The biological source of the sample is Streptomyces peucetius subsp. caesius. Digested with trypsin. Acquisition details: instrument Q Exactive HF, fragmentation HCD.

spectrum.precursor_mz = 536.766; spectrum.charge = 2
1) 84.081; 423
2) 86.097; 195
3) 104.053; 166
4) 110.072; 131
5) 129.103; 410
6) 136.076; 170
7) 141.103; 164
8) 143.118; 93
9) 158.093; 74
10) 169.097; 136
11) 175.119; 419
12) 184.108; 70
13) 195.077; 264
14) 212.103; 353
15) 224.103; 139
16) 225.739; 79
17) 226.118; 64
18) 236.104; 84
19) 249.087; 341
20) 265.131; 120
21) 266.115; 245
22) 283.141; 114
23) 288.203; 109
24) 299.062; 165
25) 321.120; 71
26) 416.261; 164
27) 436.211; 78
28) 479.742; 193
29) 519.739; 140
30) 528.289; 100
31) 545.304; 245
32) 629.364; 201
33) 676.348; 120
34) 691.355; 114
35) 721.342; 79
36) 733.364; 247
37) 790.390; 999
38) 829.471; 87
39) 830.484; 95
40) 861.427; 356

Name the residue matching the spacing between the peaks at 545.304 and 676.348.
Measured gap 131.044 versus residue mass 131.040: a match to methionine (M).

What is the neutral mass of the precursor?
Neutral mass: 1071.517 Da; formula: (m/z − 1.00728) × 2.

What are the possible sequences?
NPAGGMEQLR
Match probability: 99%

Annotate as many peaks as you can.
175.119 (y1+); 288.203 (y2+); 416.261 (y3+); 545.304 (y4+); 676.348 (y5+); 733.364 (y6+); 790.390 (y7+); 861.427 (y8+); 479.742 (y9++); 212.103 (b2+); 283.141 (b3+); 158.093 (y1-NH3+); 195.077 (b2-NH3+); 265.131 (b3-H2O+); 266.115 (b3-NH3+); 184.108 (a2+); 141.103 (internal PA-CO); 169.097 (internal PA); 226.118 (internal PAG); 86.097 (imm(L/I)); 104.053 (imm(M))

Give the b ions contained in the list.
b2 and b3.